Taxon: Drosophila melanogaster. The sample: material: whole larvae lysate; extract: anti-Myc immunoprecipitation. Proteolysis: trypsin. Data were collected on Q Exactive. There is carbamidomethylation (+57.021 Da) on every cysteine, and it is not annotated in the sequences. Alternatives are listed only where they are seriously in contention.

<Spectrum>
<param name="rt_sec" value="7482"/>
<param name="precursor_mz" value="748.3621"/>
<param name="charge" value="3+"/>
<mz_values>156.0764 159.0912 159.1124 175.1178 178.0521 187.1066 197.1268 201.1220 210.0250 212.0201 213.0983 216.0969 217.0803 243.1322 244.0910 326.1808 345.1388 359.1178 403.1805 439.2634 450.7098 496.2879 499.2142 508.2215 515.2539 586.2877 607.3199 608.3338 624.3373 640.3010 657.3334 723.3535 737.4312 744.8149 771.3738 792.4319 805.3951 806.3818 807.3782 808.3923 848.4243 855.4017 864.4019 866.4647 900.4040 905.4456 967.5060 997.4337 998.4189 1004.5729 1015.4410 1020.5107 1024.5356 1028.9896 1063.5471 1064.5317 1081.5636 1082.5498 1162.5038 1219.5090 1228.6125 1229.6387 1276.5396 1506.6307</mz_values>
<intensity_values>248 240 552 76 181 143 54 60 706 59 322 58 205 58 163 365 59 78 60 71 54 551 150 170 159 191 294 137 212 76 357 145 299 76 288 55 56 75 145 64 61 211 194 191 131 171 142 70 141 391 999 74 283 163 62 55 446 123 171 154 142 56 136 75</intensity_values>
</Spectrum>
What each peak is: 156.0764 = y1, 213.0983 = y2, 326.1808 = y3, 439.2634 = y4, 496.2879 = y5, 624.3373 = y6, 737.4312 = y7, 866.4647 = y8, 967.5060 = y9, 1024.5356 = y10, 1081.5636 = y11, 1228.6125 = y12, 515.2539 = b4, 586.2877 = b5, 657.3334 = b6, 771.3738 = b7, 900.4040 = b8, 450.7098 = b8^2+, 1015.4410 = b9, 508.2215 = b9^2+, 1162.5038 = b10, 1219.5090 = b11, 1276.5396 = b12, 1506.6307 = b14, 607.3199 = y6-17, 1063.5471 = y11-18, 1064.5317 = y11-17, 640.3010 = b6-17, 997.4337 = b9-18, 998.4189 = b9-17, 499.2142 = b9-18^2+, 744.8149 = b14-18^2+, 216.0969 = internal GGT, 243.1322 = internal EL, 244.0910 = internal NE, 345.1388 = internal GGTE, 359.1178 = internal NED
Match: QRTEAANEDFGGTELQGLLGH
Conf.: 0.99
PTMs: none
Precursor mass error: +1.4 ppm
Matched intensity: 63%
Backbone bonds with an ion: 17 of 20
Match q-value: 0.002
Taxon: Drosophila melanogaster
Measured neutral mass: 2242.064 Da
Cleavage: one end was not made by the enzyme
Order not shown by the fragments: Q1-E4